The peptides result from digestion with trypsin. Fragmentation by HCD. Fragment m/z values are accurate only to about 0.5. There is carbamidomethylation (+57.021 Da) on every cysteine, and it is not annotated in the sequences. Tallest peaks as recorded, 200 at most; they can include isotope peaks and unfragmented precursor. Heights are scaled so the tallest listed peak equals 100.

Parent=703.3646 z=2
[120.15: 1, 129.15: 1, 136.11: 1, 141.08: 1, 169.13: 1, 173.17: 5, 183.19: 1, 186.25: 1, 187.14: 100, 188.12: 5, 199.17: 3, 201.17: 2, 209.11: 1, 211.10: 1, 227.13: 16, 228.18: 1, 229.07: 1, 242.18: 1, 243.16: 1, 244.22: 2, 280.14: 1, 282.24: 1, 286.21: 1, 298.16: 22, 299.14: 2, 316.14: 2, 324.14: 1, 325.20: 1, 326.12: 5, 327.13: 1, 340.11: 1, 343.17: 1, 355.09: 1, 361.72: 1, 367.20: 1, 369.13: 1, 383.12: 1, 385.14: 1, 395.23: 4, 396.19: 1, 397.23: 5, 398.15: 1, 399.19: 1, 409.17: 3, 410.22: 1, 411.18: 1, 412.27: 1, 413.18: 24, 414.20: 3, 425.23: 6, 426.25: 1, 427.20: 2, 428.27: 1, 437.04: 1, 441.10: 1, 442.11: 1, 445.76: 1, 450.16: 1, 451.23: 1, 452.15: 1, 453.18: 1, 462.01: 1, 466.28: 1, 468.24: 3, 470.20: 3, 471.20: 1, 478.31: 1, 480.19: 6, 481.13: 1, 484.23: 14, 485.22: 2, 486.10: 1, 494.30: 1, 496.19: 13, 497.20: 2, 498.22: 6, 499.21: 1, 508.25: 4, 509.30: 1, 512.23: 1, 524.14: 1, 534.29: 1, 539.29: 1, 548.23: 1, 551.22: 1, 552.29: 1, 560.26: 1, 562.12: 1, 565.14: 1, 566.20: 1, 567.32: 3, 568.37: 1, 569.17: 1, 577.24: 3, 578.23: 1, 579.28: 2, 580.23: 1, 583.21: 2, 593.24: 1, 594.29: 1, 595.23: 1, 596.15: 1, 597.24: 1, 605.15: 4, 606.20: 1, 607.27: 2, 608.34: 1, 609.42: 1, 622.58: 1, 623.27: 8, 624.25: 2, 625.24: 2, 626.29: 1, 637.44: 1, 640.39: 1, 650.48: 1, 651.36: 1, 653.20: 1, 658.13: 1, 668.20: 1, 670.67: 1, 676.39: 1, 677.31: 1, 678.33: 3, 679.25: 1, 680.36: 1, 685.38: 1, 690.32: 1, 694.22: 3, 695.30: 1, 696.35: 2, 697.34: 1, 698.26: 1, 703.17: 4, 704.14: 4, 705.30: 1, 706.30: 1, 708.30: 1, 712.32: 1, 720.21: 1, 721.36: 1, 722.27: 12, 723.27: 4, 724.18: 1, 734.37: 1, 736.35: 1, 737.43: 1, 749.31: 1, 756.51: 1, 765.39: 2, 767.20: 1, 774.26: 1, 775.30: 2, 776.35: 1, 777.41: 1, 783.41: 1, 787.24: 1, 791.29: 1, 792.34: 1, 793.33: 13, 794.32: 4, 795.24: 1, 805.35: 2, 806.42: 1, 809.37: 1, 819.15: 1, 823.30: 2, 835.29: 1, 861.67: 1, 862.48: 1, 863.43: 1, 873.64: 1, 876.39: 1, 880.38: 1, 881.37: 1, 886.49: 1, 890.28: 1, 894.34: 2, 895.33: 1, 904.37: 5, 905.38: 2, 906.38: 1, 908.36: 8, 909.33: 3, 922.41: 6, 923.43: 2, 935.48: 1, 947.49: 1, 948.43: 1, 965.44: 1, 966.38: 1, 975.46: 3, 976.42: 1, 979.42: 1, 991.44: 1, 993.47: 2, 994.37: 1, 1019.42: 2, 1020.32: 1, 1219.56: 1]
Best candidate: SLPEAPLDVAPEPA
Certainty: 0.99
Runners-up: none
Formula: C63H100N14O22
Cleavages seen: 8 of 13
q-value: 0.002
Order not fixed by the main ion series: S1-L2, P6-D8, P11-E12, P13-A14
Fragment ions:
187.14: y2
413.18: y4
484.23: y5
583.21: y6
908.36: y9
201.17: b2
298.16: b3
427.20: b4
498.22: b5
922.41: b9
993.47: b10
395.23: y4-H2O
793.33: y8-H2O
409.17: b4-H2O
480.19: b5-H2O
577.24: b6-H2O
904.37: b9-H2O
975.46: b10-H2O
173.17: a2
470.20: a5
567.32: a6
396.19: y4-H2O 13C
410.22: b4-H2O 13C
414.20: y4 13C
428.27: b4 13C
481.13: b5-H2O 13C
485.22: y5 13C
499.21: b5 13C
578.23: b6-H2O 13C
794.32: y8-H2O 13C
905.38: b9-H2O 13C
909.33: y9 13C
923.43: b9 13C
976.42: b10-H2O 13C
994.37: b10 13C